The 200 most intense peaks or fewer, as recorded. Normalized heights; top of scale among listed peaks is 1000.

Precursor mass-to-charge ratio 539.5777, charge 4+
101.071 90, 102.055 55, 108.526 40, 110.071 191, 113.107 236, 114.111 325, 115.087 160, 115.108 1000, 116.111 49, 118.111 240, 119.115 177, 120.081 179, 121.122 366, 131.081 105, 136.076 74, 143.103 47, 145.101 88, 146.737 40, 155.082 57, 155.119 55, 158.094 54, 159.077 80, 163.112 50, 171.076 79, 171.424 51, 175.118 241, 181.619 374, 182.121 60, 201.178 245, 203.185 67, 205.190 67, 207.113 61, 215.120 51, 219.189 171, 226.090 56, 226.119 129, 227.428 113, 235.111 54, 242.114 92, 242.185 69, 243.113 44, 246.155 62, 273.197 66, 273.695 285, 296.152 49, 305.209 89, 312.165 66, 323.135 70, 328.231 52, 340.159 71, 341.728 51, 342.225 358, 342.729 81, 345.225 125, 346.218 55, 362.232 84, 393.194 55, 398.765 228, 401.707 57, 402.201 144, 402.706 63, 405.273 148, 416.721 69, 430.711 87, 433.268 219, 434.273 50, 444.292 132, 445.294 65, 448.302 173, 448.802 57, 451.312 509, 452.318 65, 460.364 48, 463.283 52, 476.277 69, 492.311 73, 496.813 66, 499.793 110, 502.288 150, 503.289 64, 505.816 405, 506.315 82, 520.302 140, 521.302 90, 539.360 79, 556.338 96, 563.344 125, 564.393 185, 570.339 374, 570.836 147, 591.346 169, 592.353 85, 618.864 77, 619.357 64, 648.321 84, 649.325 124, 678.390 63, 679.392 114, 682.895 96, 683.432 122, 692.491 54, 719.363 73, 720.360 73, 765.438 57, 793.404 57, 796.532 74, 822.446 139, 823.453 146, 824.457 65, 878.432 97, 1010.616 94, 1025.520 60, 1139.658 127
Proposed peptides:
1. LK[iTRAQ8plex]HLVDEPQNLIK[iTRAQ8plex]: 0.99
Modifications: an iTRAQ 8-plex tag on K2 and an iTRAQ 8-plex tag on K13 | Explained intensity: 47% | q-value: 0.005 | Measured neutral mass: 2154.282 Da | Order not shown by the fragments: L1-K2, N10-L11
Peak labels: 451.312 y1; 564.393 y2; 273.695 b2++; 683.432 b3; 342.225 b3++; 796.532 b4; 398.765 b4++; 448.302 b5++; 1010.616 b6; 505.816 b6++; 1139.658 b7; 570.339 b7++; 618.864 b8++; 682.895 b9++; 496.813 b6-H2O++; 340.159 int(PQN); 101.071 Q immonium; 102.055 E immonium; 110.071 H immonium; 305.209 cleaved tag; 113.107 reporter; 114.111 reporter; 115.108 reporter; 116.111 reporter; 118.111 reporter; 119.115 reporter; 121.122 reporter; 342.729 b3++ isotope; 448.802 b5++ isotope; 452.318 y1 isotope; 506.315 b6++ isotope; 570.836 b7++ isotope

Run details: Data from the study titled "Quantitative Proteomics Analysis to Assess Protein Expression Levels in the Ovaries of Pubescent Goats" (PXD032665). Source species: Capra hircus. Sample conditions: strain: Anhui white goat; material: ovary; itraq mix: prepubertal and pubertal ovaries. Enzyme used for proteolysis: trypsin. The experiment used Q Exactive HF as its mass spectrometer.